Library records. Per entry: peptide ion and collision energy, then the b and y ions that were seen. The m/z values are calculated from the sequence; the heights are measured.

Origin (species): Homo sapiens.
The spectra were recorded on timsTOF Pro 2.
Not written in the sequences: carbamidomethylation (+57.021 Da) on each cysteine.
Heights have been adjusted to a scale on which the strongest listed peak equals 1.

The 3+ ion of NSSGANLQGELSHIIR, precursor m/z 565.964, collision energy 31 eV
313.193(0.592) "y5++"
369.735(0.700) "y6++"
401.287(0.646) "y3+"
417.173(0.608) "b5+"
462.767(0.738) "y8++"
526.796(1.000) "y9++"
538.346(0.069) "y4+"
583.338(0.584) "y10++"
625.378(0.408) "y5+"
640.359(0.869) "y11++"
675.878(0.554) "y12++"
704.389(0.792) "y13++"
738.462(0.531) "y6+"
747.905(0.485) "y14++"
791.421(0.731) "y15++"
867.505(0.477) "y7+"
924.526(0.631) "y8+"
1052.585(0.708) "y9+"
1165.669(0.377) "y10+"

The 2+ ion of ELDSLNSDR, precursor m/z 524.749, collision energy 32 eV
377.178(0.276) "y3+"
445.193(0.252) "b4+"
491.221(0.437) "y4+"
604.305(0.362) "y5+"
691.337(0.705) "y6+"
806.364(1.000) "y7+"
919.448(0.138) "y8+"

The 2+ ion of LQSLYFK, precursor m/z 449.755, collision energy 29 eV
242.150(0.730) "b2+"
294.181(0.652) "y2+"
329.182(0.631) "b3+"
457.245(0.340) "y3+"
570.329(0.482) "y4+"
657.361(1.000) "y5+"
785.419(1.000) "y6+"

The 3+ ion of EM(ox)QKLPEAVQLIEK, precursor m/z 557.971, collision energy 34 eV
276.155(0.751) "y2+"
389.239(0.097) "y3+"
405.144(0.384) "b3+"
436.713(0.481) "b7++"
465.269(0.108) "y8++"
502.324(1.000) "y4+"
513.795(0.357) "y9++"
521.766(0.416) "b9++"
533.239(0.265) "b4+"
630.382(0.357) "y5+"
646.323(0.492) "b5+"
698.414(0.232) "y12++"
729.451(0.875) "y6+"
771.932(0.151) "y13++"
800.488(0.449) "y7+"
929.530(0.648) "y8+"
943.455(0.341) "b8+"
1026.583(0.454) "y9+"
1042.524(0.232) "b9+"
1139.667(0.103) "y10+"